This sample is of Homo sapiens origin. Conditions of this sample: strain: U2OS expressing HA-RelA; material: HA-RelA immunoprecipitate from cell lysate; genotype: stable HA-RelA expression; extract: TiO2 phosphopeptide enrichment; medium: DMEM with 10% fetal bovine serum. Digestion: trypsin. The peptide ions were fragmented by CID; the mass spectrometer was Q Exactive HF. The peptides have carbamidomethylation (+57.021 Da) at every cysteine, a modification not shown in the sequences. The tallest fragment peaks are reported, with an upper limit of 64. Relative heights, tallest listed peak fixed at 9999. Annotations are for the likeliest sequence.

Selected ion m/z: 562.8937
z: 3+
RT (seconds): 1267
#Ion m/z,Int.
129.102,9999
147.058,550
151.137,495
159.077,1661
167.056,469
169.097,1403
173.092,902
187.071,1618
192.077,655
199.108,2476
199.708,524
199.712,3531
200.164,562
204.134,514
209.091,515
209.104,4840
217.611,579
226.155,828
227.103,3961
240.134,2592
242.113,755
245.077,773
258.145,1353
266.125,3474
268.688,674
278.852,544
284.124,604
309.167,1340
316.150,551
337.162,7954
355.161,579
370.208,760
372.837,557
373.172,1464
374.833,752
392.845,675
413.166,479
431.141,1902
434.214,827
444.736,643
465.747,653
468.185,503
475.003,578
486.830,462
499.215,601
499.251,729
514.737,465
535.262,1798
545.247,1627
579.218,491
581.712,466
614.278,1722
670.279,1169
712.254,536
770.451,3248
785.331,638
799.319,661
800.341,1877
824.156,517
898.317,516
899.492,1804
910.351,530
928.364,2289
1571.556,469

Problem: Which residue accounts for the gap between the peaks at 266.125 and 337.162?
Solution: Gap: 71.037 | Match: alanine (A) | Residue mass: 71.037

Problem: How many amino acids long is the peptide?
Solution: 16 amino acid residues.

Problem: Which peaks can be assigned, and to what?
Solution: {"y2 +GP": 173.092, "y4 +KS[Phospho]": 468.185, "y6 +DE": 712.254, "y8 +GE": 898.317, "b2 +AH": 209.104, "b3 +G": 266.125, "b4 +A": 337.162, "b5 +P": 434.214, "b5++": 217.611, "y3-H3PO4": 242.113, "y4-H3PO4": 370.208, "y5-H3PO4": 499.251, "y5-H2O": 579.218, "y6-H3PO4": 614.278, "y8-H3PO4": 800.341, "y15-H2O++": 799.319, "b6-H2O": 545.247, "a4": 309.167, "PEG internal": 284.124, "GAPE internal": 355.161, "DEK internal": 373.172, "EPEG internal": 413.166, "EGED internal": 431.141}

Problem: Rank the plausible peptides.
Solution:
#1 AHGAPEPEGEDEKS[Phospho]GP | secure

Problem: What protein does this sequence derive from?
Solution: NF-kappa-B inhibitor beta (NFKBIB, Q15653), residues 295 to 310.

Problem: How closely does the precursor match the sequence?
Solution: Error in ppm: +1.3 (calculated m/z 562.8930).

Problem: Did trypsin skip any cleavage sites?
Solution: 1 left uncut: after K13.

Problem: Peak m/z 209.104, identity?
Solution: What appears at m/z 209.104 is b2, namely the first 2 residues (AH), charge 1+.